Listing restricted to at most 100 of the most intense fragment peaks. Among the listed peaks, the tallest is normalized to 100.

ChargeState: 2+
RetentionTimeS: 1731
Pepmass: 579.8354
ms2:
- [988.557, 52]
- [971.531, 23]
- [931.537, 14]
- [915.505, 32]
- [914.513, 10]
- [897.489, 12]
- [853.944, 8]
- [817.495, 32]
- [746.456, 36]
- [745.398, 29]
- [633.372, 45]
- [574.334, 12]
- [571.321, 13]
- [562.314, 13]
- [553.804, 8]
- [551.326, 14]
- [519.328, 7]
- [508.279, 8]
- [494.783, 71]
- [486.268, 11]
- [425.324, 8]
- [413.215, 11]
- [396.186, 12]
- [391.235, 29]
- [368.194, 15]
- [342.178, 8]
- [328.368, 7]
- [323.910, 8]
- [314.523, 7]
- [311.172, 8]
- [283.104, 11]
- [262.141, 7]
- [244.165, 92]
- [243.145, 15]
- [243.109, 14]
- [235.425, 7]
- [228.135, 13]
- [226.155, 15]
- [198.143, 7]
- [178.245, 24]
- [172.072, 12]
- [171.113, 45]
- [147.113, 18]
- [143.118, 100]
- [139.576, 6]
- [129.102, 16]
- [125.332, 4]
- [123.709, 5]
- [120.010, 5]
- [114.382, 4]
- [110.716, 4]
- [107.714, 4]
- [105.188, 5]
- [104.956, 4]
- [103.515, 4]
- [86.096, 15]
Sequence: GLGNAINKFPK
How sure: secure
Lower-ranked matches: none
Modifications: none
Chemical formula: C53H87N15O14
Theoretical neutral mass: 1157.6557 Da
Precursor error: +0.5 ppm
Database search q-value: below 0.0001
Observed mass: 1157.656 Da
Peak identities: 147.113: y(1); 244.165: y(2); 391.235: y(3); 519.328: y(4); 633.372: y(5); 746.456: y(6); 817.495: y(7); 931.537: y(8); 988.557: y(9); 494.783: y(9)^2; 551.326: y(10)^2; 171.113: b(2); 228.135: b(3); 342.178: b(4); 413.215: b(5); 915.505: b(9); 129.102: y(1)-H2O; 226.155: y(2)-H2O; 914.513: y(8)-NH3; 971.531: y(9)-NH3; 486.268: y(9)-NH3^2; 396.186: b(5)-NH3; 897.489: b(9)-H2O; 143.118: a(2); 571.321: precursor-NH3^2; 172.072: internal GN; 243.109: internal GNA; 243.145: internal NK; 86.096: immonium L/I

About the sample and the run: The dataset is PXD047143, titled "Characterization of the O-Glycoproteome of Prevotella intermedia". Organism(s): Prevotella intermedia ATCC 25611 = DSM 20706. enzyme=trypsin. Acquired on Orbitrap Fusion Lumos.